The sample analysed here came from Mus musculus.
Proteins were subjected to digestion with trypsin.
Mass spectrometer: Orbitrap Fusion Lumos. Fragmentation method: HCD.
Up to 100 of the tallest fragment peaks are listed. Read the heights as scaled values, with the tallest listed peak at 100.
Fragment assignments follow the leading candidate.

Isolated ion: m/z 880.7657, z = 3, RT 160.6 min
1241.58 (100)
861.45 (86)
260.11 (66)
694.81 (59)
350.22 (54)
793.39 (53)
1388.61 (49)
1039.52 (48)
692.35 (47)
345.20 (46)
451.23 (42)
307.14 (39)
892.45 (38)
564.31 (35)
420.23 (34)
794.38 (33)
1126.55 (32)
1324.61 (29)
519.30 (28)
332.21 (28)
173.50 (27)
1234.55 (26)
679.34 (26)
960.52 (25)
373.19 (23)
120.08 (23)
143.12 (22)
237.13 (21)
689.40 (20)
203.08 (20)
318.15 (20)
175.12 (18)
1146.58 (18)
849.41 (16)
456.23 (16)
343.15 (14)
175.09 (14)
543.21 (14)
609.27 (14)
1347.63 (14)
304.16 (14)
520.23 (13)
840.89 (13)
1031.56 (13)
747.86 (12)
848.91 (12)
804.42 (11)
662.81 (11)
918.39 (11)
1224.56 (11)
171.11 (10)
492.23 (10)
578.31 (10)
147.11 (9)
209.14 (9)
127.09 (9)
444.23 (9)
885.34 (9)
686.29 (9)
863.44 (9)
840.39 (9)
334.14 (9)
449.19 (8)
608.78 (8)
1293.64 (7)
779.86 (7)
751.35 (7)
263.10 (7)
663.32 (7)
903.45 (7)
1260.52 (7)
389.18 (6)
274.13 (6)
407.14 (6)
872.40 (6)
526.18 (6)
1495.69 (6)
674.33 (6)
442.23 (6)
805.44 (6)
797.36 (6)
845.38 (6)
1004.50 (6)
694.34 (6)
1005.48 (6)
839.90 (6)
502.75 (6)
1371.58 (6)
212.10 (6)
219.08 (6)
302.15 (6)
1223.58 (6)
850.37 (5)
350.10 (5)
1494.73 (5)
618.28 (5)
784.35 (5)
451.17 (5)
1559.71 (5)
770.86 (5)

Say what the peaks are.
mz,ion
120.08,imm(F)
147.11,y1
209.14,a2
237.13,b2
307.14,y2
332.21,b3-H2O
334.14,int(FN[+0.9840]A)
343.15,int(PMN)
350.22,b3
373.19,int(VLC[+57.0215])
420.23,y3
456.23,int(IPMN)
502.75,b9²⁺
519.30,y4
543.21,int(PNTDD)
578.31,b5
608.78,b11-H2O²⁺
609.27,b11-NH3²⁺
674.33,b12²⁺
689.40,y6
692.35,b6
747.86,b13²⁺
840.89,b15²⁺
861.45,y8
903.45,b8
960.52,y9
1004.50,b9
1031.56,y10
1146.58,y11
1234.55,b11
1293.64,y12
1347.63,b12

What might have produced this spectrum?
{"HVIPMNPNTDDLFN[+0.9840]AVGDGIVLC[+57.0215]K": "very strong, 99%"}

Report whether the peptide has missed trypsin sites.
No missed sites.

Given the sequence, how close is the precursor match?
Referenced to the computed m/z of 880.7647, the error is +1.1 ppm.

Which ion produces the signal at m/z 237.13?
It is b2 at m/z 237.13: the first 2 residues (HV), charge 1+.